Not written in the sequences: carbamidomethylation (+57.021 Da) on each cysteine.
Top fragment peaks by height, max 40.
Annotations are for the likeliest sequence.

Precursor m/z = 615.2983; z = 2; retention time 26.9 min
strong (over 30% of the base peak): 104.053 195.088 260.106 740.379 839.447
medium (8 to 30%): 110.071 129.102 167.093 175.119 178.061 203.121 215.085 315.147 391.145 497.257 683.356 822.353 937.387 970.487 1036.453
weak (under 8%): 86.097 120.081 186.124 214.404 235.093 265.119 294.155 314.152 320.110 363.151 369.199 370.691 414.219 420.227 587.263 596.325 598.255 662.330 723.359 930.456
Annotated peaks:
y1: 175.119
y3: 369.199
y4: 497.257
y5: 596.325
y6: 683.356
y7: 740.379
y7(2+): 370.691
y8: 839.447
y8(2+): 420.227
y9: 970.487
b3: 260.106
b4: 391.145
y7-NH3: 723.359
a4: 363.151
int(GMM): 320.110
M immonium: 104.053
H immonium: 110.071
Likeliest peptide: AGMMVGSVQGHR, probability 99%
Modifications: none | Chemical formula: C49H84N18O15S2 | Calculated monoisotopic mass: 1228.5805 Da | Intensity explained: 62% | Backbone bonds with an ion: 8 of 11 | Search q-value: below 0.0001 | Observed mass: 1228.582 Da
Likely interfering peptide: GHVDCGMGLER/2 at m/z 615.77, with b2 195.088, b3 294.155, y6 662.330, y7 822.353, y8 937.387, y9 1036.453

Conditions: organism=Dreissena polymorpha. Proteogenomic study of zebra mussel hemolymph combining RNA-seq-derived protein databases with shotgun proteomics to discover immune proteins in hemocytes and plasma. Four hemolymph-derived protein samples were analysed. Enzyme: trypsin. Instrument of acquisition: Q Exactive.